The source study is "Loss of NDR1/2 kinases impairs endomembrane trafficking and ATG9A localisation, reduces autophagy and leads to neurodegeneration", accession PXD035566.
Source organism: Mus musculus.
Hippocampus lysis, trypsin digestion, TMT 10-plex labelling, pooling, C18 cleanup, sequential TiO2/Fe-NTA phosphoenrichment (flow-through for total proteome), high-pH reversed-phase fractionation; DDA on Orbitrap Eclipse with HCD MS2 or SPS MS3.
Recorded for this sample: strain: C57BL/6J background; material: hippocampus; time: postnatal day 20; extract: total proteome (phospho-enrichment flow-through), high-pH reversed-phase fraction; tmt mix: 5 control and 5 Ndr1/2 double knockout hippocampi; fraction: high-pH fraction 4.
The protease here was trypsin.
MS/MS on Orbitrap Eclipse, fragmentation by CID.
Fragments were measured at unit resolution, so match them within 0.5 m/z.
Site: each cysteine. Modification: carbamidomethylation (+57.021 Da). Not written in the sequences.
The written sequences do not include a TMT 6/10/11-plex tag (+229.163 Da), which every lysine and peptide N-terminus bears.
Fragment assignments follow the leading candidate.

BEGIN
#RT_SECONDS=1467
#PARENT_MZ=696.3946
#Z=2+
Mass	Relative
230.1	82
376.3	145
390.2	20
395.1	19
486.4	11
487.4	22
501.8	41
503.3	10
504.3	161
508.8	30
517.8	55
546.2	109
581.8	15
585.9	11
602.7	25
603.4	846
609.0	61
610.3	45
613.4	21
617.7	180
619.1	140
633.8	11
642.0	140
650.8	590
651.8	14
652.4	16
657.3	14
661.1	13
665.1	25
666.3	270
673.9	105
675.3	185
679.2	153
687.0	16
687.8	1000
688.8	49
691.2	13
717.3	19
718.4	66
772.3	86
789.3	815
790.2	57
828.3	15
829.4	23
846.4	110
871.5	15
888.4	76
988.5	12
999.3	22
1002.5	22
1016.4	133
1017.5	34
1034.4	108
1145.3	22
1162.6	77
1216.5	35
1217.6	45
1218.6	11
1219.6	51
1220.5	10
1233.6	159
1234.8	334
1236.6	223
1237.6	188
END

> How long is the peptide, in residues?
Length: 7 residues.

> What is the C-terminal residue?
Lysine, i.e. K.

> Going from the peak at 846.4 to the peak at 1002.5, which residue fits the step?
The separation is 156.1, consistent with arginine (R) at residue mass 156.1.

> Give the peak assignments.
y(1) at 376.3, y(2) at 504.3, y(3) at 603.4, y(4) at 718.4, y(5) at 846.4, y(6) at 1002.5, y(6)^2 at 501.8, b(2) at 546.2, b(4) at 789.3, b(5) at 888.4, b(6) at 1016.4, b(6)^2 at 508.8, y(2)-NH3 at 487.4, y(5)-NH3 at 829.4, b(3)-NH3 at 657.3, b(4)-NH3 at 772.3, prec-H2O^2 at 687.8, b(4) M+1 at 790.2, b(6) M+1 at 1017.5

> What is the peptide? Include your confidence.
CRQDVQK (confidence 99%)

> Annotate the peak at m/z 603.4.
The identity of the m/z 603.4 peak is y(3): the last 3 residues (VQK), charge 1+.

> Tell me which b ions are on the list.
b2, b4, b5 and b6.

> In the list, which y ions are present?
y1, y2, y3, y4, y5 and y6.